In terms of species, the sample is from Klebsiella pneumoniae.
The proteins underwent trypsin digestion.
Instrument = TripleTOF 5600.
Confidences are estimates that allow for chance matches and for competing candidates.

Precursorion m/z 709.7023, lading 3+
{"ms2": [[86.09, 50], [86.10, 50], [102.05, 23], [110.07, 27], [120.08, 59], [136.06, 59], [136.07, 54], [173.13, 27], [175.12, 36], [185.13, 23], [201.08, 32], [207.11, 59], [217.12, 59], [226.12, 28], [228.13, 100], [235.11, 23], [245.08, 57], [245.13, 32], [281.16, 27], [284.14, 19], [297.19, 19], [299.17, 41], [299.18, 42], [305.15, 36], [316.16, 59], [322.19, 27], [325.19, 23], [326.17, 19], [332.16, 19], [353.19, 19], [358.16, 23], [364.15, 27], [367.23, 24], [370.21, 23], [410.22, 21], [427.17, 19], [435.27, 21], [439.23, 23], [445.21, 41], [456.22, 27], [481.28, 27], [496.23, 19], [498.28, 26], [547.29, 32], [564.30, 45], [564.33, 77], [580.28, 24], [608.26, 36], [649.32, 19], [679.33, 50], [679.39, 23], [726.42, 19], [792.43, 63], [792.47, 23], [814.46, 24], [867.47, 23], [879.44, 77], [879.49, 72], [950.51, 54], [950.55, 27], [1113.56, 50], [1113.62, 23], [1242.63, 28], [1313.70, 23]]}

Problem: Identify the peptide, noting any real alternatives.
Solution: INAIASPFAEYASLDELFR
Chance of being right: 99%

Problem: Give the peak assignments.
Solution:
136.07: immonium Y
175.12: y1
228.13: b2
281.16: b3-H2O
299.17: b3
316.16: int(PFA)
322.19: y2
332.16: int(SPF)
358.16: int(LDE)
435.27: y3
547.29: y4-NH3
564.30: y4
679.33: y5
792.43: y6
867.47: b9-H2O
879.44: y7
950.51: y8
1113.56: y9

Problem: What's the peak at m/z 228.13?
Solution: Identity of m/z 228.13: b2 - the first 2 residues (IN), charge 1+.